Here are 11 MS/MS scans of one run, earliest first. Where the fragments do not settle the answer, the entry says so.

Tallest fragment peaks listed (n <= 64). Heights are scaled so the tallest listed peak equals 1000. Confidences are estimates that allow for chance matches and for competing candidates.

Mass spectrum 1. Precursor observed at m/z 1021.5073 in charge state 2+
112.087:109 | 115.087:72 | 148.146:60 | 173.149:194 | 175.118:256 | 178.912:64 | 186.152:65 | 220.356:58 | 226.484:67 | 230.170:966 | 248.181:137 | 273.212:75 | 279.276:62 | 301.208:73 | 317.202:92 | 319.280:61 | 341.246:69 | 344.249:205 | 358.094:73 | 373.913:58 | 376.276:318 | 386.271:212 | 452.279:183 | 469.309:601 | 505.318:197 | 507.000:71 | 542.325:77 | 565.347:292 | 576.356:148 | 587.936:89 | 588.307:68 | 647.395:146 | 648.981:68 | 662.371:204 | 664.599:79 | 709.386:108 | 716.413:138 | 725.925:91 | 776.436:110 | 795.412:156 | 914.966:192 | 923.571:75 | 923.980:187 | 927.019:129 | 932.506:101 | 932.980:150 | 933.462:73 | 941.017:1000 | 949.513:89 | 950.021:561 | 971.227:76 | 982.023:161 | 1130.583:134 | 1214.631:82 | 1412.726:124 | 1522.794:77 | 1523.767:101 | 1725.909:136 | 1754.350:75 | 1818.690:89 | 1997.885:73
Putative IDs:
1. [+229.1629]-RT[+79.9663]PTM[+15.9949]PQEEAAEK[+229.1629] - 90%
2. [+229.1629]-RTPT[+79.9663]M[+15.9949]PQEEAAEK[+229.1629] - 10%
The doubt is over which residue is modified.
Elemental formula: C77[13C]8H143N20[15N]2O31PS
Precursor error: +2.1 ppm
Fragment matches for the leading candidate: 112.09 imm(R-NH3); 230.17 intact tag; 376.28 y1; 386.27 b1; 469.31 b2-H3PO4; 505.32 y2; 576.36 y3; 647.40 y4; 776.44 y5; 1130.58 y8

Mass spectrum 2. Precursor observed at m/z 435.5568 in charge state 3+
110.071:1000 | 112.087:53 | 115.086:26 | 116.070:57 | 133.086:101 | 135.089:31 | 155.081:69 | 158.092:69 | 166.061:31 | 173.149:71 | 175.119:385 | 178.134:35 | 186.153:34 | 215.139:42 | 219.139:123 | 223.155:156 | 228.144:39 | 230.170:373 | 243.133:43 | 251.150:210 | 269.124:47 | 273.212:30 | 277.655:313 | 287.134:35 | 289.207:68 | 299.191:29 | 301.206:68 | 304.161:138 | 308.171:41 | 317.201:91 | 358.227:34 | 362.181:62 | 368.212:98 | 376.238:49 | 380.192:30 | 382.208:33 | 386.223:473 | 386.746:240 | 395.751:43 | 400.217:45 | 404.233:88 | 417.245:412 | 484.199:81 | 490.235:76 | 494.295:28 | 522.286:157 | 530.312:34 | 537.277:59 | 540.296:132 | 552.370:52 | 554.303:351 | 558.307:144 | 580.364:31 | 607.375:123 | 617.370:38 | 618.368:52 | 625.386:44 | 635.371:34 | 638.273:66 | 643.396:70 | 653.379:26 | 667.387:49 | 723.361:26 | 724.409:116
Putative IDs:
1. [+229.1629]-SS[+79.9663]PGIHLER - 95%
Elemental formula: C50[13C]4H91N15[15N]O19P
Precursor error: -0.2 ppm
Fragment matches: 110.07 imm(H); 112.09 imm(R-NH3); 155.08 int PG; 158.09 y1-NH3; 175.12 y1; 215.14 int LE-CO; 223.16 int IH-CO; 230.17 intact tag; 243.13 int LE; 251.15 int IH; 277.66 y4^2+; 287.13 y2-NH3; 289.21 a1; 304.16 y2; 308.17 int GIH; 317.20 b1; 362.18 int HLE-H2O; 380.19 int HLE; 386.22 b2-H3PO4; 400.22 y3-NH3; 417.25 y3; 484.20 b2; 537.28 y4-NH3; 540.30 b4-H3PO4; 554.30 y4; 638.27 b4; 653.38 b5-H3PO4; 667.39 y5; 724.41 y6

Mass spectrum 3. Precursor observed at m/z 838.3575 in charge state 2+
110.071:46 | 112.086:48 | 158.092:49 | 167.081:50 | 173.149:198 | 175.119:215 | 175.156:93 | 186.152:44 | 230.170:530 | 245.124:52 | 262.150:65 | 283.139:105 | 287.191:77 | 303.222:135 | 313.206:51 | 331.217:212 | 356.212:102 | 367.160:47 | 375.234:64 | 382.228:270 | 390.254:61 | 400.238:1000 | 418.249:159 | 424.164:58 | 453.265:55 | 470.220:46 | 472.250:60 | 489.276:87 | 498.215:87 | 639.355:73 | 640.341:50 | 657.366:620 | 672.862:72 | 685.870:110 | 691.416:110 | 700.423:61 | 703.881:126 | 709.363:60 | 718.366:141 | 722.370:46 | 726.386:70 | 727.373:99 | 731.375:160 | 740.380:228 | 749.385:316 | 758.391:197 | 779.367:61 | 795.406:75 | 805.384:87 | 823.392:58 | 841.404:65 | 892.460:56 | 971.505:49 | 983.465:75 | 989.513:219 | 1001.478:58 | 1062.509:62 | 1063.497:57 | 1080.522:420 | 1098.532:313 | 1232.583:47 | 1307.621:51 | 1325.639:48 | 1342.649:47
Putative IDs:
1. [+229.1629]-TS[+79.9663]PPC[+57.0215]S[+79.9663]PANLSR - 99%
Elemental formula: C60[13C]4H109N18[15N]O27P2S
Precursor error: -2.2 ppm
Fragment matches: 112.09 imm(R-NH3); 158.09 y1-NH3; 175.12 y1; 230.17 intact tag; 245.12 y2-NH3; 262.15 y2; 283.14 int PAN; 303.22 a1; 331.22 b1; 375.23 y3; 400.24 b2-H3PO4; 470.22 a2; 472.25 y4-NH3; 489.28 y4; 498.22 b2; 639.36 y6-H2O; 640.34 y6-NH3; 657.37 y6; 726.39 y7-H3PO4; 983.47 y9-H3PO4; 1080.52 y10-H3PO4

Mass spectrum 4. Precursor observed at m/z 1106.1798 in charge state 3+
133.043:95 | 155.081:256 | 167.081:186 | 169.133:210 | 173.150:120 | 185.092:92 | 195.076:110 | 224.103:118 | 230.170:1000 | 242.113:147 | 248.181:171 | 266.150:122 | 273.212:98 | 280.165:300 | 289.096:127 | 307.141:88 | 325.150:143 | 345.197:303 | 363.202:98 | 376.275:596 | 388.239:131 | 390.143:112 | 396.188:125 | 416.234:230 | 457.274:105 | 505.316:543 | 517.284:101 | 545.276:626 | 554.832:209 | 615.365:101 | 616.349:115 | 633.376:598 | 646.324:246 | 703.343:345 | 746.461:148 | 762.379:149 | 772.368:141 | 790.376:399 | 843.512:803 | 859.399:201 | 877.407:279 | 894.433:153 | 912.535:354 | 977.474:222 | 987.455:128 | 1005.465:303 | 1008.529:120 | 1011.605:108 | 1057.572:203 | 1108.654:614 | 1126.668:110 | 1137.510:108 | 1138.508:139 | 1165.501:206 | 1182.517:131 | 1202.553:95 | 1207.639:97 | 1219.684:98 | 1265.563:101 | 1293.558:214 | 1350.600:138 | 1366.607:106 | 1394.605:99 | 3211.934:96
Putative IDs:
1. [+229.1629]-DAETGSSQC[+57.0215]QTPGSTASSEPVS[+79.9663]PLQEK[+229.1629] - 99%
Elemental formula: C127[13C]8H221N34[15N]2O56PS
Precursor error: -1.3 ppm
Fragment matches: 133.04 imm(C(cam)); 155.08 int PG; 224.10 int PGS-H2O; 230.17 intact tag; 242.11 int PGS; 289.10 int QC[+57.0215]; 345.20 b1; 376.28 y1; 388.24 a2; 390.14 int C[+57.0215]QT; 416.23 b2; 505.32 y2; 517.28 a3; 545.28 b3; 554.83 y8-H3PO4^2+; 615.37 y3-H2O; 616.35 y3-NH3; 633.38 y3; 646.32 b4; 703.34 b5; 746.46 y4; 762.38 a6; 772.37 b6-H2O; 790.38 b6; 843.51 y5; 859.40 b7-H2O; 877.41 b7; 912.54 y6-H3PO4; 977.47 a8; 987.46 b8-H2O; 1005.47 b8; 1011.61 y7-H3PO4; 1108.65 y8-H3PO4; 1137.51 a9; 1138.51 a9 13C; 1165.50 b9; 1265.56 a10; 1293.56 b10; 1366.61 a11; 1394.61 b11

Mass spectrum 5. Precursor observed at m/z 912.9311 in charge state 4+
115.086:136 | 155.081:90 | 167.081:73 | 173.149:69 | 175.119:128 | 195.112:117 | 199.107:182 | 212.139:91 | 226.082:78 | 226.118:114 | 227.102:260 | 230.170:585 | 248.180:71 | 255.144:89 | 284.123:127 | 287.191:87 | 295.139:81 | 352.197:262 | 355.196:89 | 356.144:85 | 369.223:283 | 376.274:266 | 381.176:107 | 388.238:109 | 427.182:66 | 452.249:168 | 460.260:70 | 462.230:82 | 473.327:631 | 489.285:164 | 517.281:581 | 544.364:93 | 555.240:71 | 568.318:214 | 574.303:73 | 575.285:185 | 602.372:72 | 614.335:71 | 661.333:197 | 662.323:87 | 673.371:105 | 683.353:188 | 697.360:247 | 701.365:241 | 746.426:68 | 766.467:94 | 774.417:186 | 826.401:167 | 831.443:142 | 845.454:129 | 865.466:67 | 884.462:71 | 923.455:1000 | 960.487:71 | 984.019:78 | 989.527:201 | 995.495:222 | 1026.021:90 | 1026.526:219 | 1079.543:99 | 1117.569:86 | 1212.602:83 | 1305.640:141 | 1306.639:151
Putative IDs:
1. [+229.1629]-GTEPSPGGT[+79.9663]PQPSRPVS[+79.9663]PAGPPEGVPEEAQPPR - 65%
2. [+229.1629]-GTEPSPGGT[+79.9663]PQPS[+79.9663]RPVSPAGPPEGVPEEAQPPR - 15%
3. something else - 20%
The doubt is over which residue is modified.
Fragment matches for the leading candidate: 155.08 int PG; 175.12 y1; 195.11 int PP; 199.11 int EP-CO; 226.12 int PQ; 227.10 int EP; 230.17 intact tag; 255.14 y2-NH3; 284.12 int PEG; 287.19 b1; 352.20 y3-NH3; 356.14 int PEE; 369.22 y3; 381.18 int GPPE; 388.24 b2; 427.18 int PEEA; 462.23 y8^2+; 489.29 a3; 517.28 b3; 555.24 int PEEAQ; 568.32 y5; 614.34 b4; 673.37 a5; 683.35 b5-H2O; 697.36 y6; 701.37 b5; 826.40 y7; 923.46 y8; 995.50 b9-H3PO4; 1079.54 y10; 1305.64 y12; 1306.64 y12 13C

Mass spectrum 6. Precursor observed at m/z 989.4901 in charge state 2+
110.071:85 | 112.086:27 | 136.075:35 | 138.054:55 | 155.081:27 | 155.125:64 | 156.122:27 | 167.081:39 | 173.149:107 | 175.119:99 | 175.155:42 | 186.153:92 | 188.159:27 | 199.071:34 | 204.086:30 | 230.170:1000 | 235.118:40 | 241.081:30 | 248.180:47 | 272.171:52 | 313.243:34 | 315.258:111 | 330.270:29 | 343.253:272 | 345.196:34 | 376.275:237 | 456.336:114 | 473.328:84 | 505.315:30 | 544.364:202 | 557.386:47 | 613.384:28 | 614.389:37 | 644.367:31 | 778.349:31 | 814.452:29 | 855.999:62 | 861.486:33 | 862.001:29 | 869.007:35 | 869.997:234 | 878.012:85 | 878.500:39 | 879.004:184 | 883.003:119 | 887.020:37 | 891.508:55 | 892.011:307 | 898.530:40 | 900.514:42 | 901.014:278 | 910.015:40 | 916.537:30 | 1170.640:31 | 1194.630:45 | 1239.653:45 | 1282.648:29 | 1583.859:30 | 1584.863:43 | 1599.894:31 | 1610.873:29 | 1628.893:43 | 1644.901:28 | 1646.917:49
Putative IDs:
1. [+229.1629]-LITS[+79.9663]EEERS[+79.9663]PAK[+229.1629] - 95%
Elemental formula: C73[13C]8H140N18[15N]2O32P2
Precursor error: +1.5 ppm
Fragment matches: 112.09 imm(R-NH3); 230.17 intact tag; 315.26 a1; 343.25 b1; 376.28 y1; 456.34 b2; 544.36 y3; 557.39 b3; 613.38 y4-H3PO4; 898.53 y6-H3PO4

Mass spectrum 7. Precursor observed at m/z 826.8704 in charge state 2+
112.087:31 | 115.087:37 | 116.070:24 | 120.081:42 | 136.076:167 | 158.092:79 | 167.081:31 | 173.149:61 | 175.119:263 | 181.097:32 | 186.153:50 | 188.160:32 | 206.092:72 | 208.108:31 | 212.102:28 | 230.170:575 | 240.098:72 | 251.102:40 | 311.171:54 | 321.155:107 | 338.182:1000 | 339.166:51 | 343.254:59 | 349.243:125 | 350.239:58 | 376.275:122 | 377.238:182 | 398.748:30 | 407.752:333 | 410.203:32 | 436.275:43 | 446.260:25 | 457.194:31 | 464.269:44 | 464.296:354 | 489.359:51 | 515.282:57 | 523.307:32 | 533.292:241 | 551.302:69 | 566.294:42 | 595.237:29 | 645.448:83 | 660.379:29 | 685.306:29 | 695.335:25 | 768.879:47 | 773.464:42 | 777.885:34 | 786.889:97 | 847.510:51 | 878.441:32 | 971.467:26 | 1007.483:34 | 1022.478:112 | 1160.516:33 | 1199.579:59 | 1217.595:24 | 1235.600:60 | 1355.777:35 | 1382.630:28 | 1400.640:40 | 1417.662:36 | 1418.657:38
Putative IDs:
1. [+229.1629]-FSS[+79.9663]PTEELDYR - 95%
Elemental formula: C67[13C]4H107N15[15N]O27P
Precursor error: -4.3 ppm
Fragment matches: 112.09 imm(R-NH3); 120.08 imm(F); 136.08 imm(Y); 158.09 y1-NH3; 175.12 y1; 230.17 intact tag; 321.16 y2-NH3; 338.18 y2; 339.17 y5-H2O^2+; 349.24 a1; 377.24 b1; 436.28 a2; 446.26 b2-H2O; 457.19 int PTEE; 464.27 b2; 533.29 b3-H3PO4; 566.29 y4; 595.24 y9^2+; 685.31 int PTEELD; 695.34 y5; 777.89 prec-H3PO4^2+; 1022.48 y8; 1217.60 b9-H3PO4

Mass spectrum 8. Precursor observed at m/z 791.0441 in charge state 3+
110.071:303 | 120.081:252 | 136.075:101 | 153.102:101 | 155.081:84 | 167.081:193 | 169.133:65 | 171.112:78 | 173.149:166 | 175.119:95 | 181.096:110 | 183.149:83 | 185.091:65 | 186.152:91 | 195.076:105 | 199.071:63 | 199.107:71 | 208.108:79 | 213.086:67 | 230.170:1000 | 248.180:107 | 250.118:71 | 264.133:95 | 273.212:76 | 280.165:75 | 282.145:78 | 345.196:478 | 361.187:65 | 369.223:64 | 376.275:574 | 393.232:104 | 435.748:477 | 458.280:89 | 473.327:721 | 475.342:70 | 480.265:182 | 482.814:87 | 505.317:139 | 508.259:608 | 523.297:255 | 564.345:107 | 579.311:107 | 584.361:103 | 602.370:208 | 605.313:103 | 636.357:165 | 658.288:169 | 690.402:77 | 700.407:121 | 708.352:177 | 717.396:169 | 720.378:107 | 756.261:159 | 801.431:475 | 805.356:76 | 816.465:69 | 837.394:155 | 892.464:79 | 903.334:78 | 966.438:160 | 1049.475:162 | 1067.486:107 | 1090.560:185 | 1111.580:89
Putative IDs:
1. [+229.1629]-DYPLT[+79.9663]PPPS[+79.9663]PTVDEPK[+229.1629] - 80%
2. [+229.1629]-DYPLT[+79.9663]PPPSPT[+79.9663]VDEPK[+229.1629] - 15%
The doubt is over which residue is modified.
Fragment matches for the leading candidate: 136.08 imm(Y); 230.17 intact tag; 345.20 b1; 376.28 y1; 473.33 y2; 480.27 a2; 508.26 b2; 584.36 y3-H2O; 602.37 y3; 605.31 b3; 717.40 y4; 801.43 b5-H3PO4; 816.47 y5

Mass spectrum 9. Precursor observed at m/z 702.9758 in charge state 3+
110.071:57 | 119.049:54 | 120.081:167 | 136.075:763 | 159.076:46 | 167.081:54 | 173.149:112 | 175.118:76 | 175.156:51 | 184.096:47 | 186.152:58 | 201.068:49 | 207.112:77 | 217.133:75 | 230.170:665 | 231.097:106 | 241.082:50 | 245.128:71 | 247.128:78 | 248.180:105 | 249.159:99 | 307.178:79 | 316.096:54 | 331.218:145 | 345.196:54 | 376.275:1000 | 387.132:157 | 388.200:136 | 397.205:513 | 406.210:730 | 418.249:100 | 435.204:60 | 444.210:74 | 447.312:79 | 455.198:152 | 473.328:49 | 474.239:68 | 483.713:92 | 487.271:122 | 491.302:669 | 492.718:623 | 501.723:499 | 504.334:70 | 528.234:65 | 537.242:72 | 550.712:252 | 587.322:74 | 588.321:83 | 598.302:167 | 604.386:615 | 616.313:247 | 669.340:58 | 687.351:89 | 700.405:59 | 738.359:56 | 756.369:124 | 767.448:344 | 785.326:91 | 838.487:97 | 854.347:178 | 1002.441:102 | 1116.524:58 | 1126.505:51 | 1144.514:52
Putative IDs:
1. [+229.1629]-TSS[+79.9663]EAS[+79.9663]MDAAYLDK[+229.1629] - 95%
Elemental formula: C77[13C]8H139N17[15N]2O36P2S
Precursor error: +1.0 ppm
Fragment matches: 136.08 imm(Y); 230.17 intact tag; 331.22 b1; 376.28 y1; 418.25 b2; 487.27 b3-H3PO4; 491.30 y2; 604.39 y3; 616.31 b4-H3PO4; 687.35 b5-H3PO4; 767.45 y4; 785.33 b5; 838.49 y5; 854.35 b6-H3PO4

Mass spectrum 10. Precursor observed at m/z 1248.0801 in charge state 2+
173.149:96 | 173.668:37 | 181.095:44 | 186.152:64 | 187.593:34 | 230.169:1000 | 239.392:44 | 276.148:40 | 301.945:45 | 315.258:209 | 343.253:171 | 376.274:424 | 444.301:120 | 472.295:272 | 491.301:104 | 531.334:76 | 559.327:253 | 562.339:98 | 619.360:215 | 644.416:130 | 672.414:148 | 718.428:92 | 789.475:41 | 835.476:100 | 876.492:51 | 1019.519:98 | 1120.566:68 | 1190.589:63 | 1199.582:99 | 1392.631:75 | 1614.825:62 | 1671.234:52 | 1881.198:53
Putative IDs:
1. [+229.1629]-LESLYS[+79.9663]DEEDESAVGADK[+229.1629] - 99%
Elemental formula: C97[13C]8H166N21[15N]2O44P
Precursor error: +2.0 ppm
Fragment matches: 230.17 intact tag; 315.26 a1; 343.25 b1; 376.27 y1; 444.30 a2; 472.30 b2; 491.30 y2; 531.33 a3; 559.33 b3; 562.34 y3; 619.36 y4; 644.42 a4; 672.41 b4; 718.43 y5; 835.48 b5; 876.49 y7; 1019.52 b7-H3PO4; 1120.57 y9; 1392.63 b10-H3PO4

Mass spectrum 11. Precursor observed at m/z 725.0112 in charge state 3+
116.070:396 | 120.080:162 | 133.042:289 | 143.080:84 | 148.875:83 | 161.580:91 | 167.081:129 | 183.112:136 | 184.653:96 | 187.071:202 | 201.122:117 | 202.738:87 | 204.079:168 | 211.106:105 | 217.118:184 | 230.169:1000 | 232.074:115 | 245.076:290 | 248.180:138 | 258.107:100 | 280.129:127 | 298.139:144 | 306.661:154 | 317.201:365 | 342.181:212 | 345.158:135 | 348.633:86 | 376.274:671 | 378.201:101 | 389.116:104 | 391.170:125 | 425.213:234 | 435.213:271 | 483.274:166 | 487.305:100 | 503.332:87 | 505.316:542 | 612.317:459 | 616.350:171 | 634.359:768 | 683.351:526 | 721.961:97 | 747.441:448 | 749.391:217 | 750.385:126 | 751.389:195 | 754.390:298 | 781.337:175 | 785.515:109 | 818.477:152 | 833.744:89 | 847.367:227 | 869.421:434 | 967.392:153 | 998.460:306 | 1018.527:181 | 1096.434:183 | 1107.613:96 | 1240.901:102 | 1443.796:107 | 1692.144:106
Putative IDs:
1. [+229.1629]-SPS[+79.9663]EAADEVC[+57.0215]ALEEK[+229.1629] - 95%
Elemental formula: C82[13C]8H148N19[15N]2O36PS
Precursor error: +2.5 ppm
Fragment matches: 133.04 imm(C(cam)); 143.08 int AA; 187.07 int AD; 204.08 int C[+57.0215]A-CO; 230.17 intact tag; 232.07 int C[+57.0215]A; 245.08 int DE; 258.11 int AAD; 317.20 b1; 345.16 int C[+57.0215]AL; 376.27 y1; 483.27 b3-H3PO4; 487.31 y2-H2O; 505.32 y2; 612.32 b4-H3PO4; 616.35 y3-H2O; 634.36 y3; 683.35 b5-H3PO4; 747.44 y4; 754.39 b6-H3PO4; 781.34 b5; 818.48 y5; 869.42 b7-H3PO4; 967.39 b7; 998.46 b8-H3PO4; 1096.43 b8

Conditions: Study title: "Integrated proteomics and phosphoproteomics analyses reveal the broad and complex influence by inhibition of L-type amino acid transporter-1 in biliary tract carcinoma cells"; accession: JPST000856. The analysed material came from Homo sapiens. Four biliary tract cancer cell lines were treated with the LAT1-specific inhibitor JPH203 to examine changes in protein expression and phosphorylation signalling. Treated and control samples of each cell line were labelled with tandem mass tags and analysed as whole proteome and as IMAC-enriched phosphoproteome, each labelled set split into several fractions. Experimental condition: strain: HuCCT1; material: biliary tract cancer cells; extract: IMAC phosphopeptide enrichment. Digestion enzyme: trypsin. Instrument for these spectra: Q Exactive.